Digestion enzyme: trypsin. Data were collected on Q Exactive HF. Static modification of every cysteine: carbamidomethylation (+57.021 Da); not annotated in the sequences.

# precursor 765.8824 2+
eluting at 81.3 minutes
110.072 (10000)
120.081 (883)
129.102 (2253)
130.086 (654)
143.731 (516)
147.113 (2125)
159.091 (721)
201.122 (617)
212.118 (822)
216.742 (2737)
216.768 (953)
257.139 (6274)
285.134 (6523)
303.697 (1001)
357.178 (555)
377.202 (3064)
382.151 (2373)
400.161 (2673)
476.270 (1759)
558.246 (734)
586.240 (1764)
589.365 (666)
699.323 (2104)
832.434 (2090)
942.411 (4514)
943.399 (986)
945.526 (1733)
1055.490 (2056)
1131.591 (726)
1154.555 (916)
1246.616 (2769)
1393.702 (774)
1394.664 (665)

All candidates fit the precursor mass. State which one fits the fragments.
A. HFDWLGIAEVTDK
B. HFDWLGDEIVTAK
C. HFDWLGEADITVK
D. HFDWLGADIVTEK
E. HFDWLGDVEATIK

D; HFDWLGADIVTEK. Matched b and y fragment ions: 10 for A, 10 for B, 10 for C, 16 for D and 10 for E.

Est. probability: 99%
Fragment matches:
110.07  imm. H
120.08  imm. F
129.10  y1-18
130.09  y1-17
147.11  y1
159.09  imm. W
201.12  internal VT
257.14  a2
285.13  b2
357.18  internal LGAD
377.20  y3
382.15  b3-18
400.16  b3
476.27  y4
558.25  a4
586.24  b4
589.37  y5
699.32  b5
832.43  y8
942.41  b8
945.53  y9
1055.49  b9
1131.59  y10
1154.56  b10
1246.62  y11
1393.70  y12